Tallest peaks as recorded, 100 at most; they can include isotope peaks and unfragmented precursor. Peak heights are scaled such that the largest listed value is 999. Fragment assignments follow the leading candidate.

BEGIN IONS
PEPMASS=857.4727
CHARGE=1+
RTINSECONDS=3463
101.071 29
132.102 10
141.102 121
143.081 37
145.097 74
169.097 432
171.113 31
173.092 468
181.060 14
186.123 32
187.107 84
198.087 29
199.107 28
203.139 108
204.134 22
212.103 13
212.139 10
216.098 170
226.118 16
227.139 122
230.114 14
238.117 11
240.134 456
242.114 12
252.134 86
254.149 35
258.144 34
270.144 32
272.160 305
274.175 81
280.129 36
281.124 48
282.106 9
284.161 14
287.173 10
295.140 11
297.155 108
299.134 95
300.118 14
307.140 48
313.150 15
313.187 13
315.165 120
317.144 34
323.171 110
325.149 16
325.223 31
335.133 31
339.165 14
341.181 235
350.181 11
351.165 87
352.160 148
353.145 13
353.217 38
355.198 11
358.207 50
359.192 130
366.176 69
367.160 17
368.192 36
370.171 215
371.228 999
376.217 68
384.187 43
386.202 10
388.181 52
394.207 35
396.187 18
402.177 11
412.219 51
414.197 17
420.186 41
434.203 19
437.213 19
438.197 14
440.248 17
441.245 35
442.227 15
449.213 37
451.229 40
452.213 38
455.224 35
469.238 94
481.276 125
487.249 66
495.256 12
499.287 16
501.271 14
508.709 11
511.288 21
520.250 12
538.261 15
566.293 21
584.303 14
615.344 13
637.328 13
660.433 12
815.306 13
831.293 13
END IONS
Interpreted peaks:
y1: 132.102
y2: 203.139
y3: 274.175
y4: 371.228
y5: 499.287
b2: 173.092
b3: 272.160
b4: 359.192
b5: 487.249
b6: 584.303
y4-H2O: 353.217
b4-H2O: 341.181
b5-H2O: 469.238
b6-H2O: 566.293
b7-H2O: 637.328
a2: 145.097
int PAA: 240.134
int AVS: 258.144
int SQP-H2O: 295.140
int QPA: 297.155
int SQP: 313.150
int VSQ: 315.165
int QPAA: 368.192
int SQPA: 384.187
int AVSQ: 386.202
int VSQP: 412.219
imm(Q): 101.071
Proposed peptide: TAVSQPAAL
Estimated confidence: 0.99
Mods: none; Theoretical neutral mass: 856.4654 Da; Error: -0.0 ppm; Share of listed intensity explained: 52%; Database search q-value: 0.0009; Species: Homo sapiens; Residues the ladder does not order: T1-A2

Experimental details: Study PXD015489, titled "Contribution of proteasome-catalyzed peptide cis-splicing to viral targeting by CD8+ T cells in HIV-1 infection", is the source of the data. Taxonomy: Homo sapiens. Experimental condition: strain: CD4.221 HLA-C*03:03 transfectant; material: B cell line cells; treatment: HIV-1 NL4-3 infection; extract: HLA class I-bound peptides (W6/32 immunoprecipitation). No protease step here; the peptides were measured undigested. Mass spectrometer: Orbitrap Fusion Lumos.